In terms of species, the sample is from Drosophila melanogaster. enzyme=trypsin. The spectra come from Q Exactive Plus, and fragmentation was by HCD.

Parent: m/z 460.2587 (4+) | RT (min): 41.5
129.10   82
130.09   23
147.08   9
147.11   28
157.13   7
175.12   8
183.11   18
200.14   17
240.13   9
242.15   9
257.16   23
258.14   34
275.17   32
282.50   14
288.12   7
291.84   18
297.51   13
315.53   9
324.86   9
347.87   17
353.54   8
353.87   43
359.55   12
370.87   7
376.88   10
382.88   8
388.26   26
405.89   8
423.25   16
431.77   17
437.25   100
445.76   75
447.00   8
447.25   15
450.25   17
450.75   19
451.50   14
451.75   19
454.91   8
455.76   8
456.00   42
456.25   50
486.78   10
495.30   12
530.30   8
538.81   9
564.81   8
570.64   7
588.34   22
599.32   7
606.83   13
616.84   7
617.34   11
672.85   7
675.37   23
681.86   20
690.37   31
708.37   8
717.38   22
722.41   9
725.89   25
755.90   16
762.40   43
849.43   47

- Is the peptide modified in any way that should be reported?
  No.

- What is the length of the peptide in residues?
  The peptide has 17 residues.

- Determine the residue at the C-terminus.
  Lysine, K.

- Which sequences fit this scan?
  * KAKPNTIHVSSSEAIQK [99%]

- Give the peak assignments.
  y1 147.11, y2 275.17, y3 388.26, y5 588.34, y6 675.37, y7 762.40, y8 849.43, y14^2 755.90, y16^3 570.64, b2 200.14, b8^2 445.76, b8^3 297.51, b9^2 495.30, b10^2 538.81, b10^3 359.55, b13^2 690.37, b14^2 725.89, y1-18 129.10, y1-17 130.09, y2-18 257.16, y2-17 258.14, b2-17 183.11, b8-17^2 437.25, b9-17^2 486.78, b10-17^2 530.30, b12-18^2 616.84, b12-17^2 617.34, b13-17^2 681.86, b14-17^2 717.38, precursor-18^4 455.76, precursor-17^4 456.00, internal IQ 242.15, internal SEA 288.12, precursor-17^4 isotope 456.25

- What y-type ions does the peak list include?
  y1, y2, y3, y5, y6, y7, y8, y14 and y16.

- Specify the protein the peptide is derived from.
  RE47719p (smid, Q8SXZ0), residues 175 to 191.

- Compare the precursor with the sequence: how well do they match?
  That is an error of 0.0 ppm, since the calculated m/z is 460.2587.